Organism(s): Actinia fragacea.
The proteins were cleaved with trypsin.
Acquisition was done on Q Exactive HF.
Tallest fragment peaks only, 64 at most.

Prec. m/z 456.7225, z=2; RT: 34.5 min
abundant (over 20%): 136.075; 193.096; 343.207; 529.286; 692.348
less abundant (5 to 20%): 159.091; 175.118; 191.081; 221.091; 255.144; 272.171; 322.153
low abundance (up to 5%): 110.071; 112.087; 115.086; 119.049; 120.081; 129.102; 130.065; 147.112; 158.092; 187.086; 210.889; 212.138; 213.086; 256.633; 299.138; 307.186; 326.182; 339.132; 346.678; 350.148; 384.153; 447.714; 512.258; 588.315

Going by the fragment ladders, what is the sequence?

Neutral mass 911.430 Da (precursor m/z 456.7225, 2+).

We read the y series from the C-terminus, starting from water plus a proton (19.018):
y1 175.118: +156.100 = R
y2 272.171: +97.053 = P
y3 343.207: +71.036 = A
y4 529.286: +186.079 = W
y5 692.348: +163.062 = Y
Subtracting the last y ion from MH+: 220.09 = a gap that fits G + Y (order open)

b fragments, read from the N-terminus, starting with one proton (1.007):
b2 221.091: +220.084 = a gap that fits G + Y (order open)
b3 384.153: +163.062 = Y

Sequence with mass gaps: <220.084>YWAPR.

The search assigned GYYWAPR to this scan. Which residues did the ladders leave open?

GY accounts for the 220.084 gap (calc. 220.085).
Peptide mass: 911.429 Da (calculated).

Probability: 99%
Ion assignments: 136.075 [immonium Y], 529.286 [y4], 193.096 [a2], 692.348 [y5], 343.207 [y3], 255.144 [y2-NH3], 272.171 [y2], 175.118 [y1], 221.091 [b2], 322.153 [int YW-CO], 159.091 [immonium W], 350.148 [int YW], 326.182 [y3-NH3], 158.092 [y1-NH3], 256.633 [y4-NH3^2+], 447.714 [precursor-H2O^2+], 346.678 [y5^2+], 112.087 [immonium R-NH3], 384.153 [b3], 512.258 [y4-NH3]